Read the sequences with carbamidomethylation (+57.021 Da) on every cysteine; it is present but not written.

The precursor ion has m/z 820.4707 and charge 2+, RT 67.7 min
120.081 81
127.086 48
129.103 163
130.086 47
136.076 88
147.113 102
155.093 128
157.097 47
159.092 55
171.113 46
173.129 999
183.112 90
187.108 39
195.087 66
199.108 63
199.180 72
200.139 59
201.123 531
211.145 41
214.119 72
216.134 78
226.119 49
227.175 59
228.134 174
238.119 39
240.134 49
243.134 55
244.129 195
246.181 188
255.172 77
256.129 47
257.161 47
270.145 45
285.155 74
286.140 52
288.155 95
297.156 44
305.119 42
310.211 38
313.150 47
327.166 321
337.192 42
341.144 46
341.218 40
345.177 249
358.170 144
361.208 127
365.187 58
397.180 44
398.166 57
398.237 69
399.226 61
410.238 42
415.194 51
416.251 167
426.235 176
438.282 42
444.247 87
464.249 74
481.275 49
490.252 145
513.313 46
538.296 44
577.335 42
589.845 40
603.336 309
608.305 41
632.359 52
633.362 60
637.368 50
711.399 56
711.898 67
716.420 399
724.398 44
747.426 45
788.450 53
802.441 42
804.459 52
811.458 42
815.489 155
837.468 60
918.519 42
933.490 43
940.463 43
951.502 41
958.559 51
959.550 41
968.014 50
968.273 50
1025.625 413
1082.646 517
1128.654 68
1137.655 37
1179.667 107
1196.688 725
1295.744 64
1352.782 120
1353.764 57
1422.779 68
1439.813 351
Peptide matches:
1. TVSGVNGPLVILEDVK, confident
Modified residues: none
Calculated monoisotopic mass: 1638.9192 Da
Explained intensity: 70%
Backbone bonds with an ion: 13 of 15
Source protein: Vacuolar proton pump subunit B (PSYICH_LOCUS592, A0A9P0CH32)
Residues: 34-49
Taxon: Psylliodes chrysocephalus
Observed mass: 1638.927 Da
Order not fixed by the main ion series: T1-V2, P8-L9
Peaks accounted for: y1-H2O+ = 129.103, y1-NH3+ = 130.086, y1+ = 147.113, int(GV) = 157.097, a2+ = 173.129, b2-H2O+ = 183.112, int(VS) = 187.108, int(IL-CO) = 199.180, b2+ = 201.123, int(PL) = 211.145, int(VN) = 214.119, int(VSG-H2O) = 226.119, int(IL) = 227.175, int(LE) = 243.134, int(VSG) = 244.129, y2+ = 246.181, b3-H2O+ = 270.145, b3+ = 288.155, int(PLV) = 310.211, b4-H2O+ = 327.166, b4+ = 345.177, int(SGVN) = 358.170, y3+ = 361.208, a5+ = 416.251, b5-H2O+ = 426.235, b5+ = 444.247, y4+ = 490.252, y9++ = 513.313, y11-H2O++ = 589.845, y5+ = 603.336, y14-H2O++ = 711.399, y14-NH3++ = 711.898, y6+ = 716.420, parent-H2O++ = 811.458, y7+ = 815.489, y9+ = 1025.625, y10+ = 1082.646, y11-NH3+ = 1179.667, y11+ = 1196.688, y13+ = 1352.782, y14-NH3+ = 1422.779, y14+ = 1439.813

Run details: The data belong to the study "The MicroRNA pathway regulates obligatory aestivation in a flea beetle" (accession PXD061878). The sample under study is from Psylliodes chrysocephalus. Sample conditions: material: whole body, adult females (pool of 4). Proteolytic enzyme: trypsin. The instrument in this experiment was Q Exactive; ions were fragmented by HCD.